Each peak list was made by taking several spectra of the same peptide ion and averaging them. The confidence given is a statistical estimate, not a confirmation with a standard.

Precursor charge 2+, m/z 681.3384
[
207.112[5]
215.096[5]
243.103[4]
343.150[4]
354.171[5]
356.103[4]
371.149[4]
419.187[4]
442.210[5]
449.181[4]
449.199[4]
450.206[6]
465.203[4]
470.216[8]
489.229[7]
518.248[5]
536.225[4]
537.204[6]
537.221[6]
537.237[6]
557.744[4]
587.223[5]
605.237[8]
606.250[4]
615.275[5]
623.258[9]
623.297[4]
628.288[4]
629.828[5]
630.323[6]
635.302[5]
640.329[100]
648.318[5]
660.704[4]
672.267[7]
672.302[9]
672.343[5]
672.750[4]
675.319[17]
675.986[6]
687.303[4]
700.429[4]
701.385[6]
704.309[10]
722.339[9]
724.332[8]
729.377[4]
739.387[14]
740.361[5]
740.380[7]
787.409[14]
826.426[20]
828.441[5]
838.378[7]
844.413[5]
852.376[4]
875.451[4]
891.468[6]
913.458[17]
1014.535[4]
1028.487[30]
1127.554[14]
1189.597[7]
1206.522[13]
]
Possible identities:
  YAVDSSVPSSPPR: almost certain
Mods: none; Theoretical neutral mass: 1360.6623 Da; Share of listed intensity explained: 47%; Bond coverage: 6 of 12; Stretches of unproven order: Y1-A2, P8-R13
Peak annotations: a2 at 207.11; internal-VD at 215.10; b4 at 449.20; b5 at 536.23; b6-18 at 605.24; b6-18 13C at 606.25; b6 at 623.26; y6-17 at 623.30; y6 at 640.33; b7-18 at 704.31; y7 at 739.39; y7 13C at 740.38; y8 at 826.43; y9 at 913.46; y10 at 1028.49; y11 at 1127.55

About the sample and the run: The sample material stems from Zea mays. The experiment used CID for fragmentation.